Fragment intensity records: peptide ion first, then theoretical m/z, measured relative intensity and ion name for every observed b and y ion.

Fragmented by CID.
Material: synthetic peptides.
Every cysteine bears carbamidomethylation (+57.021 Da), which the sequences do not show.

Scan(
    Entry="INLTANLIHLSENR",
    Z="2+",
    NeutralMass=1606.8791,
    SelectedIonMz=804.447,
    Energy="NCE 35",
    mz=[228.134, 289.162, 341.218, 418.204, 442.266, 491.277, 505.237, 513.303, 548.299, 552.332, 583.817, 595.848, 618.321, 627.346, 634.341, 660.370, 690.883, 717.391, 740.430, 747.905, 755.379, 853.514, 868.464, 981.548, 990.573, 1095.591, 1103.657, 1166.628, 1190.689, 1267.675, 1319.732, 1380.759, 1433.775, 1494.802],
    intensity=[13, 108, 35, 50, 21, 4, 370, 43, 16, 2, 32, 6, 332, 71, 145, 19, 302, 8, 155, 159, 999, 95, 547, 189, 234, 378, 309, 257, 60, 196, 100, 39, 31, 6],
    assignment=["b2", "y2", "b3", "y3", "b4", "y8^2+", "y4", "b5", "y9^2+", "b10^2+", "y10^2+", "b11^2+", "y5", "b6", "y11^2+", "b12^2+", "y12^2+", "b13^2+", "b7", "y13^2+", "y6", "b8", "y7", "y8", "b9", "y9", "b10", "y10", "b11", "y11", "b12", "y12", "b13", "y13"]
)

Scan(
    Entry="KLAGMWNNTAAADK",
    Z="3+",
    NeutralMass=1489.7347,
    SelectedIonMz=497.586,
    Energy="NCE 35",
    mz=[147.113, 157.115, 167.092, 238.129, 242.186, 251.146, 262.140, 288.653, 313.223, 333.177, 344.186, 345.674, 370.245, 401.207, 404.214, 458.229, 475.251, 495.736, 501.285, 508.753, 544.271, 561.256, 576.299, 579.790, 589.767, 615.308, 625.285, 672.822, 681.827, 687.365, 690.342, 801.408, 804.385, 915.451, 990.464, 1016.498],
    intensity=[20, 20, 7, 26, 50, 31, 54, 25, 45, 92, 100, 90, 68, 224, 474, 374, 999, 2, 159, 552, 306, 35, 254, 55, 75, 106, 126, 172, 42, 103, 230, 84, 46, 53, 1, 6],
    assignment=["y1", "b3^2+", "y3^2+", "y5^2+", "b2", "b5^2+", "y2", "y6^2+", "b3", "y3", "b6^2+", "y7^2+", "b4", "b7^2+", "y4", "b8^2+", "y5", "y9^2+", "b5", "b9^2+", "b10^2+", "y10^2+", "y6", "b11^2+", "y11^2+", "b12^2+", "y12^2+", "b13^2+", "y13^2+", "b6", "y7", "b7", "y8", "b8", "y9", "b9"]
)

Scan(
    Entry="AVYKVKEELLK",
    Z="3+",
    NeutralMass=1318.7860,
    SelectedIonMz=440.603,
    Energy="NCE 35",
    mz=[130.602, 147.113, 171.113, 187.144, 231.639, 251.665, 260.197, 316.187, 334.176, 345.221, 373.281, 380.234, 409.742, 462.271, 530.805, 561.340, 587.348, 624.882, 631.366, 689.434, 759.461, 818.477, 858.529, 947.520, 986.624, 1060.604],
    intensity=[34, 82, 339, 1, 2, 1, 71, 12, 33, 4, 100, 40, 36, 24, 24, 67, 96, 999, 212, 43, 130, 3, 255, 5, 11, 4],
    assignment=["y2^2+", "y1", "b2", "y3^2+", "b4^2+", "y4^2+", "y2", "y5^2+", "b3", "b6^2+", "y3", "y6^2+", "b7^2+", "b4", "b9^2+", "b5", "b10^2+", "y10^2+", "y5", "b6", "y6", "b7", "y7", "b8", "y8", "b9"]
)

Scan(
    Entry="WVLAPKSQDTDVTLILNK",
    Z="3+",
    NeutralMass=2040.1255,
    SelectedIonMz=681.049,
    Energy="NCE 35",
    mz=[244.166, 261.156, 286.155, 300.708, 348.216, 351.231, 374.240, 391.732, 399.239, 400.766, 455.761, 458.279, 470.276, 487.324, 513.274, 563.798, 566.316, 567.329, 600.408, 621.312, 630.346, 670.846, 673.862, 695.424, 701.456, 721.370, 737.909, 777.912, 782.456, 786.436, 800.524, 821.954, 834.454, 878.496, 890.996, 910.515, 915.551, 928.030, 948.017, 1016.599, 1025.542, 1126.589, 1131.626, 1259.684, 1340.684, 1346.716],
    intensity=[5, 9, 78, 2, 3, 12, 20, 3, 32, 8, 8, 5, 46, 48, 7, 8, 8, 11, 26, 65, 9, 61, 10, 10, 90, 18, 9, 35, 6, 206, 53, 153, 49, 999, 36, 6, 34, 19, 36, 11, 6, 2, 4, 1, 1, 3],
    assignment=["y4^2+", "y2", "b2", "y5^2+", "b6^2+", "y6^2+", "y3", "b7^2+", "b3", "y7^2+", "b8^2+", "y8^2+", "b4", "y4", "b9^2+", "b10^2+", "y10^2+", "b5", "y5", "b11^2+", "y11^2+", "b12^2+", "y12^2+", "b6", "y6", "b13^2+", "y13^2+", "b14^2+", "b7", "y14^2+", "y7", "y15^2+", "b15^2+", "y16^2+", "b16^2+", "b8", "y8", "y17^2+", "b17^2+", "y9", "b9", "b10", "y10", "y11", "b12", "y12"]
)

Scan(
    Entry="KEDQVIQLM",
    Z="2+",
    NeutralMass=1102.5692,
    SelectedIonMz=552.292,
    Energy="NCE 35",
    mz=[251.119, 258.145, 263.142, 300.653, 357.195, 373.172, 391.201, 421.224, 477.766, 501.230, 504.285, 600.299, 603.353, 713.383, 731.412, 841.441, 846.439, 954.525, 975.482],
    intensity=[11, 7, 428, 2, 20, 258, 487, 188, 820, 103, 352, 455, 70, 999, 17, 892, 13, 593, 7],
    assignment=["b4^2+", "b2", "y2", "b5^2+", "b6^2+", "b3", "y3", "b7^2+", "b8^2+", "b4", "y4", "b5", "y5", "b6", "y6", "b7", "y7", "b8", "y8"]
)

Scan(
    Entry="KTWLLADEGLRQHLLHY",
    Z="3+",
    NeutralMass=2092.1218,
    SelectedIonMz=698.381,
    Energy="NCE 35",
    mz=[230.150, 265.160, 273.158, 319.140, 357.221, 416.229, 432.224, 479.256, 483.767, 507.766, 529.313, 540.309, 545.308, 564.308, 568.820, 633.341, 642.359, 642.397, 682.367, 690.855, 706.388, 713.434, 726.373, 774.918, 782.915, 810.426, 828.461, 831.460, 839.457, 888.002, 932.497, 956.531, 957.504, 966.527, 983.021, 1014.525, 1079.611, 1127.609, 1136.632, 1265.675, 1283.711, 1380.702, 1411.769, 1451.739, 1548.828, 1564.823, 1677.907],
    intensity=[13, 1, 7, 131, 3, 7, 45, 3, 9, 7, 32, 6, 31, 12, 66, 503, 62, 62, 41, 20, 8, 17, 147, 97, 279, 51, 194, 223, 205, 523, 599, 67, 53, 20, 999, 6, 3, 4, 8, 16, 4, 4, 2, 2, 1, 1, 1],
    assignment=["b2", "b4^2+", "y4^2+", "y2", "b6^2+", "b3", "y3", "b8^2+", "y7^2+", "b9^2+", "b4", "y8^2+", "y4", "b10^2+", "y9^2+", "y10^2+", "b11^2+", "b5", "y5", "y11^2+", "b12^2+", "b6", "y12^2+", "b13^2+", "y13^2+", "y6", "b7", "b14^2+", "y14^2+", "b15^2+", "y15^2+", "b16^2+", "b8", "y7", "y16^2+", "b9", "y8", "b10", "y9", "y10", "b11", "y11", "b12", "y12", "b13", "y13", "y14"]
)

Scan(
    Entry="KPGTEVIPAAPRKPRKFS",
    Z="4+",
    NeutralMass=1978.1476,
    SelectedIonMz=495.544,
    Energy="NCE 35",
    mz=[179.776, 191.110, 212.127, 226.155, 253.118, 257.137, 269.161, 283.176, 306.671, 306.859, 339.210, 362.889, 363.213, 381.213, 381.735, 384.224, 386.568, 406.572, 418.919, 447.258, 456.614, 459.785, 482.777, 489.637, 508.312, 513.267, 531.303, 532.651, 533.654, 537.314, 543.830, 566.333, 576.353, 579.349, 585.341, 609.354, 612.335, 617.691, 627.875, 634.367, 673.401, 684.417, 725.419, 733.951, 762.462, 798.473, 822.472, 848.996, 877.507, 893.509, 918.563, 1061.599],
    intensity=[1, 1, 1, 5, 2, 1, 1, 1, 14, 14, 3, 1, 50, 2, 2, 3, 2, 2, 999, 5, 48, 7, 8, 2, 14, 24, 1, 3, 2, 1, 25, 4, 5, 77, 16, 6, 443, 63, 959, 5, 1, 32, 186, 6, 1, 2, 1, 1, 1, 1, 1, 1],
    assignment=["y4^3+", "y3^2+", "y5^3+", "b2", "y2", "b5^2+", "y4^2+", "b3", "b6^2+", "y7^3+", "y8^3+", "y9^3+", "b7^2+", "y3", "y6^2+", "b4", "y10^3+", "b12^3+", "y11^3+", "b9^2+", "y12^3+", "y7^2+", "b10^2+", "y13^3+", "y8^2+", "b5", "b11^2+", "y14^3+", "b15^3+", "y4", "y9^2+", "y15^3+", "b16^3+", "y10^2+", "y16^3+", "b12^2+", "b6", "y17^3+", "y11^2+", "y5", "b13^2+", "y12^2+", "b7", "y13^2+", "y6", "y14^2+", "b8", "y15^2+", "y16^2+", "b9", "y7", "b11"]
)

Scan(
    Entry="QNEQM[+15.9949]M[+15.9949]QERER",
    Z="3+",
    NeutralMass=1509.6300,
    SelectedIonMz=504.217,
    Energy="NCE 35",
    mz=[175.119, 230.635, 243.109, 295.156, 304.162, 359.186, 372.151, 432.703, 460.263, 500.210, 506.221, 570.250, 589.305, 604.245, 634.772, 647.245, 668.766, 691.793, 717.364, 794.281, 1051.382],
    intensity=[103, 88, 50, 105, 34, 289, 123, 949, 121, 72, 171, 999, 10, 37, 773, 57, 75, 198, 80, 14, 9],
    assignment=["y1", "y3^2+", "b2", "y4^2+", "y2", "y5^2+", "b3", "y6^2+", "y3", "b4", "y7^2+", "y8^2+", "y4", "b9^2+", "y9^2+", "b5", "b10^2+", "y10^2+", "y5", "b6", "b8"]
)

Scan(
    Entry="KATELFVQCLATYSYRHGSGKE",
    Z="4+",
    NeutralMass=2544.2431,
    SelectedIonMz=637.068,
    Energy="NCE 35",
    mz=[200.139, 205.435, 210.608, 239.119, 257.468, 272.160, 276.155, 301.187, 333.177, 345.695, 385.699, 395.188, 395.229, 420.209, 428.870, 430.230, 459.258, 467.230, 477.230, 490.244, 510.746, 539.273, 543.314, 543.588, 586.274, 592.278, 595.816, 614.289, 631.334, 642.802, 644.661, 668.320, 678.321, 681.858, 690.347, 690.382, 709.354, 734.863, 738.365, 749.028, 757.372, 763.390, 770.390, 782.711, 789.451, 800.071, 806.390, 806.906, 814.878, 878.907, 888.437, 917.509, 928.441, 933.454, 966.488, 1001.976, 1020.486, 1058.518, 1063.528, 1077.540, 1123.039, 1135.555, 1173.563, 1183.549, 1190.624, 1261.661, 1284.597, 1355.634, 1362.709],
    intensity=[4, 2, 1, 1, 3, 5, 7, 7, 6, 18, 14, 69, 69, 7, 26, 30, 42, 59, 26, 52, 89, 147, 219, 219, 40, 208, 36, 64, 1, 42, 14, 48, 970, 21, 406, 406, 20, 533, 7, 22, 26, 22, 20, 72, 223, 216, 256, 232, 999, 471, 8, 81, 128, 21, 7, 19, 13, 25, 5, 40, 13, 7, 3, 4, 6, 5, 1, 1, 1],
    assignment=["b2", "y6^3+", "y4^2+", "y5^2+", "y7^3+", "b5^2+", "y2", "b3", "y3", "b6^2+", "y7^2+", "y10^3+", "b7^2+", "y4", "y11^3+", "b4", "b8^2+", "y8^2+", "y5", "y13^3+", "y9^2+", "b9^2+", "b5", "y14^3+", "y15^3+", "y10^2+", "b10^2+", "y6", "b11^2+", "y11^2+", "b16^3+", "y17^3+", "y12^2+", "b12^2+", "b17^3+", "b6", "b18^3+", "y13^2+", "b19^3+", "y19^3+", "b20^3+", "b13^2+", "y7", "y20^3+", "b7", "b21^3+", "y21^3+", "b14^2+", "y14^2+", "y15^2+", "b15^2+", "b8", "y16^2+", "y8", "b16^2+", "y17^2+", "y9", "y18^2+", "b18^2+", "b9", "y19^2+", "b20^2+", "y20^2+", "y10", "b10", "b11", "y11", "y12", "b12"]
)

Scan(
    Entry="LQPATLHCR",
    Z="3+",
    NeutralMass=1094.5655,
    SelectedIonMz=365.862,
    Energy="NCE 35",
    mz=[168.078, 175.119, 236.608, 242.150, 293.150, 335.150, 339.203, 343.674, 379.192, 381.219, 427.719, 461.234, 472.209, 491.748, 511.287, 585.293, 624.372, 686.340, 757.377],
    intensity=[1, 1, 2, 182, 2, 7, 3, 4, 2, 1, 999, 1, 4, 7, 113, 2, 1, 3, 1],
    assignment=["y2^2+", "y1", "y3^2+", "b2", "y4^2+", "y2", "b3", "y5^2+", "y6^2+", "b7^2+", "y7^2+", "b8^2+", "y3", "y8^2+", "b5", "y4", "b6", "y5", "y6"]
)

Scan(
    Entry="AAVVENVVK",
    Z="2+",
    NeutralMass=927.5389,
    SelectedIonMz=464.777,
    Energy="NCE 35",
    mz=[143.081, 147.113, 230.150, 242.150, 246.181, 341.218, 344.205, 345.250, 393.740, 429.258, 459.293, 470.261, 584.304, 588.335, 683.372, 687.404, 782.441, 786.472, 857.509],
    intensity=[72, 47, 1, 318, 72, 162, 7, 13, 999, 41, 80, 4, 8, 517, 59, 945, 140, 578, 13],
    assignment=["b2", "y1", "y4^2+", "b3", "y2", "b4", "y6^2+", "y3", "y7^2+", "y8^2+", "y4", "b5", "b6", "y5", "b7", "y6", "b8", "y7", "y8"]
)